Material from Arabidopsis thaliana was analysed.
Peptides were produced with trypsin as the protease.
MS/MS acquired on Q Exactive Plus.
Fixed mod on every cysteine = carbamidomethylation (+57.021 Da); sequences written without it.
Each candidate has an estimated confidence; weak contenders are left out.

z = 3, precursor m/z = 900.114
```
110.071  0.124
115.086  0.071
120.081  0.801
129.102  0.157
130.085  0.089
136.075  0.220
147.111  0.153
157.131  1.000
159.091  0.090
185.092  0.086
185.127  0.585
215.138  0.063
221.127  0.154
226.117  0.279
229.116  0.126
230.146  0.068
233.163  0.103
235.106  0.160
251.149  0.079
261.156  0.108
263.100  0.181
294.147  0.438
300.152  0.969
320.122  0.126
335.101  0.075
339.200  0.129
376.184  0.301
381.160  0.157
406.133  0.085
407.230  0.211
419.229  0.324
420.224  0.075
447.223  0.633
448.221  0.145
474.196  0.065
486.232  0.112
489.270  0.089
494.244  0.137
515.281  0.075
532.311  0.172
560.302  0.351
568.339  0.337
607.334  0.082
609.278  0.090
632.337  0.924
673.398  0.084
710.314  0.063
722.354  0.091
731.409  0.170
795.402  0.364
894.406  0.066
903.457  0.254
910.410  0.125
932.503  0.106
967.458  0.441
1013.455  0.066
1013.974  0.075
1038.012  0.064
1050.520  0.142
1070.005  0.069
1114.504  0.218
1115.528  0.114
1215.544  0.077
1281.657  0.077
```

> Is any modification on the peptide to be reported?
Yes, as follows: oxidation on M22.

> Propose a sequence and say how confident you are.
  ALDFILGWHLDTTTFGDYPQIM[Oxidation]K | 0.99

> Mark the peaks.
a_2 at 157.131; b_3 at 300.152; y_5 at 632.337; immonium F at 120.081; b_4 at 447.223; b_2 at 185.127; y_8 at 967.458; y_2 at 294.147; y_6 at 795.402; b_5 at 560.302; y_5-CH4SO at 568.339; a_4 at 419.229; int LDF at 376.184; int PQ at 226.117; y_8-CH4SO at 903.457; immonium Y at 136.075; y_9 at 1114.504; y_3 at 407.230; int DF at 263.100; a_5 at 532.311; y_6-CH4SO at 731.409; int DF-CO at 235.106; y_1-H2O at 129.102; y_1 at 147.111; y_9-CH4SO at 1050.520; int LGWH at 494.244; int PQI at 339.200; int FGD at 320.122; int LD at 229.116; y_7 at 910.410; immonium H at 110.071; int PQIM[Oxidation] at 486.232; int FI at 261.156; int FI-CO at 233.163; immonium W at 159.091; int LDFI at 489.270; y_1-NH3 at 130.085; b_6 at 673.398; int HL at 251.149; y_10 at 1215.544; b_11 at 1281.657; y_18 2+ at 1070.005; y_2-CH4SO at 230.146; y_17 2+ at 1013.455; y_18-CH4SO 2+ at 1038.012